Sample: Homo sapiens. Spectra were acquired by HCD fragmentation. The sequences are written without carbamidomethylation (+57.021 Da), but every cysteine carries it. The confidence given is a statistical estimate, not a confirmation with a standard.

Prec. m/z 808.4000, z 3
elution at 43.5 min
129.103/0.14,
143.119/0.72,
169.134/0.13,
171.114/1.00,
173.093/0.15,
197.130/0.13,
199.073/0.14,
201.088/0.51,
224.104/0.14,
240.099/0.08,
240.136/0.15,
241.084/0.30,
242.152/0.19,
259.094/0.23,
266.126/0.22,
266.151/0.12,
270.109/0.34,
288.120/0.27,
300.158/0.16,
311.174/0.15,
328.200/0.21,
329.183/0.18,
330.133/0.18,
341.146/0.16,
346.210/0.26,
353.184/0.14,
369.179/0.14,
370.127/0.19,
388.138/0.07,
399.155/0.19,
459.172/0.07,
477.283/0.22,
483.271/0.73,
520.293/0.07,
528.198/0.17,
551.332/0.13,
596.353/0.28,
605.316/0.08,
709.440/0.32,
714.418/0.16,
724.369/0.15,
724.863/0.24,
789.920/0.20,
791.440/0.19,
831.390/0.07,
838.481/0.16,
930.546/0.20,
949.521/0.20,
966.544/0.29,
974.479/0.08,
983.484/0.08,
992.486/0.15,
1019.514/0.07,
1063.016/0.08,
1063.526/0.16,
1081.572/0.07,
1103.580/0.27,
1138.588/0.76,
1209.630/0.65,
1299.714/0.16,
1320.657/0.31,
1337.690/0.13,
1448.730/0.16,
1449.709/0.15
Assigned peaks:
mz,ion
346.210,y3
483.271,y4
596.353,y5
709.440,y6
838.481,y7
966.544,y8
1081.572,y9
1138.588,y10
1209.630,y11
605.316,y11 2+
1337.690,y12
789.920,y14 2+
983.484,y17 2+
171.114,b2
300.158,b3
129.103,y1-H2O
328.200,y3-H2O
329.183,y3-NH3
949.521,y8-NH3
1320.657,y12-NH3
1448.730,y13-NH3
724.369,y13-H2O 2+
724.863,y13-NH3 2+
974.479,y17-H2O 2+
369.179,b4-H2O
143.119,a2
173.093,internal-AE-CO
201.088,internal-AE
241.084,internal-EE-H2O
242.152,internal-LQ
259.094,internal-EE
266.126,internal-HQ
270.109,internal-AES-H2O
288.120,internal-AES
330.133,internal-AEE
370.127,internal-EEE-H2O
388.138,internal-EEE
459.172,internal-AEEE
Best hit: VAESAEEELQQAGDQELLHQAK (prob. 99%)
Molecular formula: C101H163N29O40; Backbone bonds with an ion: 14 of 21; Source protein: Synapse-associated protein 1 (SYAP1, Q96A49); Location: 34-55; Order not fixed by the main ion series: V1-A2, S4-A5, L9-Q10, Q20-K22